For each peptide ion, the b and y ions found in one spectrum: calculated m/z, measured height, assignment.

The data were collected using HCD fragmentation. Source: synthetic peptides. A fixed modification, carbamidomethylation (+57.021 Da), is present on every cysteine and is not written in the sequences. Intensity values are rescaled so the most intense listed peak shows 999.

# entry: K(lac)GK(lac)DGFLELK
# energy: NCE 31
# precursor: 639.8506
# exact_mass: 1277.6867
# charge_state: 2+
147.113,"999" "y1"
258.145,"495" "b2"
260.197,"483" "y2"
389.239,"209" "y3"
411.224,"11" "y7^2+"
458.261,"576" "b3"
502.324,"239" "y4"
511.282,"224" "y8^2+"
573.288,"128" "b4"
649.392,"55" "y5"
706.413,"312" "y6"
777.378,"205" "b6"
821.440,"714" "y7"
1019.504,"25" "b8"
1021.556,"353" "y8"
1078.578,"558" "y9"

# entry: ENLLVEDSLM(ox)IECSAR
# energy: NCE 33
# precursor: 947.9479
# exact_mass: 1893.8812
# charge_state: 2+
175.119,"359" "y1"
244.093,"999" "b2"
246.156,"117" "y2"
333.188,"111" "y3"
357.177,"840" "b3"
470.261,"147" "b4"
1082.497,"45" "y9"

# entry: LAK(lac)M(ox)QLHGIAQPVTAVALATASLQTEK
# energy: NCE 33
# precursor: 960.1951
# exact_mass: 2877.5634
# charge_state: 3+
147.113,"73" "y1"
185.128,"144" "b2"
276.155,"59" "y2"
377.203,"213" "y3"
385.245,"105" "b3"
484.255,"71" "b8^2+"
505.262,"157" "y4"
540.797,"124" "b9^2+"
576.316,"126" "b10^2+"
618.346,"149" "y5"
640.345,"379" "b11^2+"
660.339,"23" "b5"
688.871,"144" "b12^2+"
705.378,"319" "y6"
738.406,"104" "b13^2+"
751.925,"26" "y15^2+"
776.415,"285" "y7"
788.929,"68" "b14^2+"
824.448,"110" "b15^2+"
873.982,"54" "b16^2+"
877.463,"547" "y8"
909.501,"36" "b17^2+"
910.482,"54" "b7"
948.500,"517" "y9"
967.503,"127" "b8"
1061.584,"434" "y10"
1080.587,"230" "b9"
1087.604,"59" "b21^2+"
1132.621,"498" "y11"
1151.624,"342" "b10"
1231.689,"216" "y12"
1251.691,"82" "b24^2+"
1279.683,"999" "b11"
1302.726,"128" "y13"
1403.774,"205" "y14"
1475.804,"65" "b13"
1502.842,"24" "y15"
1599.895,"63" "y16"

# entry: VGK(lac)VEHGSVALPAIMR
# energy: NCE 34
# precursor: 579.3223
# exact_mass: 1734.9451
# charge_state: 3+
157.097,"29" "b2"
175.119,"116" "y1"
294.170,"256" "y5^2+"
306.159,"37" "y2"
350.712,"6" "y6^2+"
357.213,"79" "b3"
361.695,"8" "b6^2+"
390.206,"13" "b7^2+"
419.243,"98" "y3"
433.722,"53" "b8^2+"
456.282,"8" "b4"
483.256,"13" "b9^2+"
490.281,"195" "y4"
518.775,"7" "b10^2+"
576.321,"60" "y11^2+"
585.324,"7" "b5"
587.333,"999" "y5"
640.843,"10" "y12^2+"
690.377,"20" "y13^2+"
700.417,"106" "y6"
722.383,"43" "b6"
771.455,"158" "y7"
779.405,"30" "b7"
781.424,"6" "b15^2+"
790.435,"34" "y14^2+"
818.946,"132" "y15^2+"
866.437,"167" "b8"
870.523,"45" "y8"
957.555,"48" "y9"
965.505,"110" "b9"
1014.576,"134" "y10"
1036.542,"319" "b10"
1149.626,"45" "b11"
1151.635,"48" "y11"
1280.678,"24" "y12"
1379.746,"6" "y13"

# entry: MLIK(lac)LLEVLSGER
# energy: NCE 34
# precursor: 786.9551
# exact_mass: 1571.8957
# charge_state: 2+
175.119,"682" "y1"
245.132,"663" "b2"
358.216,"171" "b3"
361.183,"109" "y3"
448.215,"192" "y4"
558.332,"134" "b4"
561.299,"236" "y5"
660.367,"211" "y6"
789.410,"421" "y7"
902.494,"721" "y8"
913.543,"279" "b7"
1015.578,"999" "y9"
1215.694,"634" "y10"
1328.778,"184" "y11"

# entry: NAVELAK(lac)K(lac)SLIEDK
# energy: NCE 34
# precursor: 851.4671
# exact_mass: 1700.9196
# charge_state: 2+
186.087,"999" "b2"
285.156,"750" "b3"
414.198,"342" "b4"
527.282,"78" "b5"
598.320,"101" "b6"
1288.736,"426" "y10"
1417.778,"417" "y11"
1516.847,"25" "y12"
1587.884,"7" "y13"

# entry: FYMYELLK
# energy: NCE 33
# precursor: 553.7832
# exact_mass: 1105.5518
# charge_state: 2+
147.113,"197" "y1"
260.197,"327" "y2"
311.139,"293" "b2"
373.281,"253" "y3"
442.180,"20" "b3"
502.324,"171" "y4"
665.387,"428" "y5"
796.427,"999" "y6"
959.491,"336" "y7"